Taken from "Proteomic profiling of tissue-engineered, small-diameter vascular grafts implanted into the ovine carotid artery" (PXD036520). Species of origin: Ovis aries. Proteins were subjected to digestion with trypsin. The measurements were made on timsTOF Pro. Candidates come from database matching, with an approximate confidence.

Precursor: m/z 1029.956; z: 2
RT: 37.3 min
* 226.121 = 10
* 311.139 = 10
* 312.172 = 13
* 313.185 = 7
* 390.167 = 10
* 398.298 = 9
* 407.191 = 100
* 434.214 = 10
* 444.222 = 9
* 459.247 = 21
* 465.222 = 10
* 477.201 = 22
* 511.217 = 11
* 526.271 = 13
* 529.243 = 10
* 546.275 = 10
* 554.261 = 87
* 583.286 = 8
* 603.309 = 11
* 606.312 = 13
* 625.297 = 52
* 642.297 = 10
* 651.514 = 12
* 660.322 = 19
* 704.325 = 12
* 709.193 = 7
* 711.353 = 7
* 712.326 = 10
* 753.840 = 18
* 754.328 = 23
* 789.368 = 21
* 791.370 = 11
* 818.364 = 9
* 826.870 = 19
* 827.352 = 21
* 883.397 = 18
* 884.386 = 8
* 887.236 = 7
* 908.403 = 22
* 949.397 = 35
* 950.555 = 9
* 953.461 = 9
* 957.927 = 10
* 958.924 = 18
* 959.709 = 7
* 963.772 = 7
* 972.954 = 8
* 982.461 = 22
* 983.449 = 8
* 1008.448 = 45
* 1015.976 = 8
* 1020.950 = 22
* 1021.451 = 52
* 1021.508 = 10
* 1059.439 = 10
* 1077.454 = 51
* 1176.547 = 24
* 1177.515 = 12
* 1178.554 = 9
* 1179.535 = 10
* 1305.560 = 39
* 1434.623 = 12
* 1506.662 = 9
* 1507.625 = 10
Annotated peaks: b2-H2O at 226.12 | int YF at 311.14 | y2 at 312.17 | b3 at 407.19 | y3 at 459.25 | int FAEE at 477.20 | int YFAE at 511.22 | a4 at 526.27 | y4-NH3 at 529.24 | y4 at 546.28 | b4 at 554.26 | y5 at 603.31 | b5 at 625.30 | y6 at 660.32 | b6 at 754.33 | y7 at 789.37 | y14^2+ at 826.87 | b7 at 883.40 | y15^2+ at 908.40 | y8 at 949.40 | y16^2+ at 957.93 | b8 at 982.46 | p-H2O^2+ at 1020.95 | p-NH3^2+ at 1021.45 | y9-H2O at 1059.44 | y9 at 1077.45 | y11 at 1305.56 | y12 at 1434.62
Putative peptide: [Carbamyl]-TVYFAEEVQC[Carbamidomethyl]EGGSFHR (90%)
Modifications: carbamylation on the N-terminus and carbamidomethylation on C10 | Explained intensity: 64% | Bond coverage: 15 of 16 | Precursor neutral mass: 2057.897 Da | Order taken from the database: H16-R17